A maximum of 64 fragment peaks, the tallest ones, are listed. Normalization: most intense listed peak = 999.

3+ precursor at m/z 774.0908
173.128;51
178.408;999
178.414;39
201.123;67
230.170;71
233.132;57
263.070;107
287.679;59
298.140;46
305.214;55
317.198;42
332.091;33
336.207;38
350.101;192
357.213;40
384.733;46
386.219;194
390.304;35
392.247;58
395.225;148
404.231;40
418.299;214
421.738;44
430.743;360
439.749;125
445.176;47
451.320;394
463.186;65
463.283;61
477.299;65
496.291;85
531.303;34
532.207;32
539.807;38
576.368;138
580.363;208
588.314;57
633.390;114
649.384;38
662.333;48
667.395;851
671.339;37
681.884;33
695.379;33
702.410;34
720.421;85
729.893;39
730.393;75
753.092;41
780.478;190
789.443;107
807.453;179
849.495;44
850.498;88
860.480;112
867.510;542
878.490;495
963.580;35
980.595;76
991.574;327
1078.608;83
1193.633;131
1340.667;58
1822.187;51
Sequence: [+304.2071]-SALGSSALSDM[+15.9949]ISISEK[+304.2071] (99%)
PTMs: a TMTpro tag on the N-terminus, oxidation on M11 and a TMTpro tag on K17 | Formula: C86[13C]14H172N20[15N]4O35S | Theoretical neutral mass: 2319.2489 Da | Error: +0.7 ppm | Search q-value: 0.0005 | Source protein: Tyrosine-protein kinase Fer (FER, P16591) | Position in protein: 437-453 | Taxon: Homo sapiens | Residues whose order the peaks leave open: none
Marked peaks: y1 451.320; y2 580.363; y3 667.395; y4 780.478; y5 867.510; y6 980.595; b1 392.247; b2 463.283; b3 576.368; b4 633.390; b5 720.421; b6 807.453; b7 878.490; b8 991.574; b9 1078.608; b10 1193.633; b11 1340.667; y3-H2O 649.384; y5-H2O 849.495; b5-H2O 702.410; b6-H2O 789.443; b7-H2O 860.480; a7 850.498; a8 963.580; int. LS-CO 173.128; int. LS 201.123; int. DM[+15.9949] 263.070; int. SDM[+15.9949]-H2O 332.091; int. SDM[+15.9949] 350.101; int. LSDM[+15.9949] 463.186; whole tag 305.214

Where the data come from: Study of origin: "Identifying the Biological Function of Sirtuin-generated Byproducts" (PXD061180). The biological source of the sample is Homo sapiens. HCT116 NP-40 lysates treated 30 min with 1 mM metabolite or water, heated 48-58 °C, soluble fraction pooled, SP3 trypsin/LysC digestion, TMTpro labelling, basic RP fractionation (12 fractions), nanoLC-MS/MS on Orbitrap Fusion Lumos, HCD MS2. Sample conditions: strain: HCT116; material: cell lysate; extract: soluble fraction after 48-58 °C heat gradient; multiplexed treatments: water control, O-acetyl-ADP-ribose, ADP-ribose, nicotinamide, NAD, AMP (1 mM each). Proteins were cut into peptides with trypsin. Mass spectrometer Orbitrap Fusion Lumos, fragmentation HCD.